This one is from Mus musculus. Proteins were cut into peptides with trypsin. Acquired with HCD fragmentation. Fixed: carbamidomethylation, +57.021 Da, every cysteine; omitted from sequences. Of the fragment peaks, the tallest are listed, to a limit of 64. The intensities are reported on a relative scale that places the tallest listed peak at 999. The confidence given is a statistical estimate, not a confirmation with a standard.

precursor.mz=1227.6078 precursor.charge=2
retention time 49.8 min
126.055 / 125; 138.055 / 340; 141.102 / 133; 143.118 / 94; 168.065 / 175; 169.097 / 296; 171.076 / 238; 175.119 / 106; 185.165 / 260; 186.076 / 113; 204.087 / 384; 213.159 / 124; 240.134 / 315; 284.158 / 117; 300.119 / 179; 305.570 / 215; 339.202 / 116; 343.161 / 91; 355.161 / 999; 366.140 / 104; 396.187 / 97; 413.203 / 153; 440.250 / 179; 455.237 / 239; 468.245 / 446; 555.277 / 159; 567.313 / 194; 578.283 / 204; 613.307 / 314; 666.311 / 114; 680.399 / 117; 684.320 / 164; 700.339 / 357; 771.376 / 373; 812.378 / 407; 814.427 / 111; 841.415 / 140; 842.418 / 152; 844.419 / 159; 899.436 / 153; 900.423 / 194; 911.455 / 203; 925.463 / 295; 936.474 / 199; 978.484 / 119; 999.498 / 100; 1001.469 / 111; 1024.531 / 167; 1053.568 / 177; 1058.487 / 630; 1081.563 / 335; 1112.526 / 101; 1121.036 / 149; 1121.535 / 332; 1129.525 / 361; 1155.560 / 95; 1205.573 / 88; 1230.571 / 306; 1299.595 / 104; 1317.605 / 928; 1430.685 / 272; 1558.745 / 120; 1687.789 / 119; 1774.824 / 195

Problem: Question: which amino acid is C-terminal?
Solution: K = lysine.

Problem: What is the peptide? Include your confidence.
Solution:
1. VIPAADLSEQISTAGTEASGTGNMK[+6.0201]	very high

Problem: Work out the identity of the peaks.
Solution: int. PA-CO = 141.102 | int. PA = 169.097 | a2 = 185.165 | b2 = 213.159 | int. PAA = 240.134 | int. PAAD = 355.161 | y4 = 455.237 | int. PAADL = 468.245 | int. PAADLS = 555.277 | b6 = 567.313 | y6 = 613.307 | b7 = 680.399 | y7 = 700.339 | y8 = 771.376 | y9 = 900.423 | y10 = 1001.469 | b10 = 1024.531 | y11 = 1058.487 | y23-H2O++ = 1112.526 | y23++ = 1121.535 | y12 = 1129.525 | y13 = 1230.571 | y14-H2O = 1299.595 | y14 = 1317.605 | y15 = 1430.685 | y16 = 1558.745 | y17 = 1687.789 | y18 = 1774.824

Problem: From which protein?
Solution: Glycogen phosphorylase, muscle form (Pygm, Q9WUB3), residues 657 to 681; number of other genes with the same peptide: 1.

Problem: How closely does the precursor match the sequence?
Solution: The calculated m/z comes out at 1227.6098, for an error of -1.7 ppm.

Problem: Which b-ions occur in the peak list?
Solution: b2, b6, b7 and b10.